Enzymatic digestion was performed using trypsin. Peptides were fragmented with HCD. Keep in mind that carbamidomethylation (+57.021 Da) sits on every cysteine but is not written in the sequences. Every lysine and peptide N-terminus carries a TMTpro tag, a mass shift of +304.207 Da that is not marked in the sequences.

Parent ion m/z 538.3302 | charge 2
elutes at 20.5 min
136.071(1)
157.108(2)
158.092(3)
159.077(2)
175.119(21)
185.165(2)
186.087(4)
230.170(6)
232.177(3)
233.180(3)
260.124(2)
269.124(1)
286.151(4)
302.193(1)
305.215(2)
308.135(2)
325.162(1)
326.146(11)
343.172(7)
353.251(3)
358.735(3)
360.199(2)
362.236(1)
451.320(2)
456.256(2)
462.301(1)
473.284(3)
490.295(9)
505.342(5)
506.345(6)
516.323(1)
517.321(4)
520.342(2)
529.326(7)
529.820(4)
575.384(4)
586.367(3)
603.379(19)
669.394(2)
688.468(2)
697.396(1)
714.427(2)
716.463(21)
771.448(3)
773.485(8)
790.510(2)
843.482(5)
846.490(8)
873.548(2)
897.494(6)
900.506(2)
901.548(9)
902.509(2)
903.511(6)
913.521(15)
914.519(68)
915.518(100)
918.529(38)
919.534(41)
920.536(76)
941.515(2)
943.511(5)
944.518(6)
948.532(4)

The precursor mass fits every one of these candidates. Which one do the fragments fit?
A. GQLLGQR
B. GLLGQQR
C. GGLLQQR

Choose A, GQLLGQR.

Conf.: 0.99
Peak labels: 175.12: y1 | 360.20: y3 | 473.28: y4 | 586.37: y5 | 714.43: y6 | 362.24: b1 | 490.30: b2 | 603.38: b3 | 716.46: b4 | 773.49: b5 | 901.55: b6 | 157.11: y1-H2O | 158.09: y1-NH3 | 286.15: y2-NH3 | 343.17: y3-NH3 | 456.26: y4-NH3 | 697.40: y6-NH3 | 462.30: a2 | 575.38: a3 | 688.47: a4 | 873.55: a6 | 529.33: p-H2O^2 | 529.82: p-NH3^2 | 305.22: cleaved tag